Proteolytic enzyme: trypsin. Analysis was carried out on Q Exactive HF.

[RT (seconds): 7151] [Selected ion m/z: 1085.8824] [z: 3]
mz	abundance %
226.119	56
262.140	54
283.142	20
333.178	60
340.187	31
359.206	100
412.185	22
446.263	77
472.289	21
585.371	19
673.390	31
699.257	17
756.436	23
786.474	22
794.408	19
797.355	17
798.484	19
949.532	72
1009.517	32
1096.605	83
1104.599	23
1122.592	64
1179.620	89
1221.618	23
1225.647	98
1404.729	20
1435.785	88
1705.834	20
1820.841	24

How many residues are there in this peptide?
It has 29 residues.

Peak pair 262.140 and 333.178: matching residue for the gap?
The spacing of 71.038 matches alanine (A), whose residue mass is 71.037.

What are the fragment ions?
262.140 (y2), 333.178 (y3), 446.263 (y4), 673.390 (y6), 786.474 (y7), 949.532 (y8), 1096.605 (y9), 1225.647 (y10), 1435.785 (y12), 1009.517 (b9), 1122.592 (b10), 1179.620 (b11), 1404.729 (b13), 1705.834 (b16), 1820.841 (b17), 1104.599 (b10-18), 226.119 (internal-PQ), 283.142 (internal-GPQ), 340.187 (internal-PIE), 412.185 (internal-GPQE)

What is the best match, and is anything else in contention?
LVLGQMHETLGPQEGDDPIEFYIQVLADK
Confidence in the match: confident, 99%

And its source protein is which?
Polyprenyl synthetase family protein (F6W70_02825, A0AAD3X3J1, Microbacterium maritypicum), residues 166 to 194 (not unique: other genes encoding it, 2).

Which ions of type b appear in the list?
b9, b10, b11, b13, b16 and b17.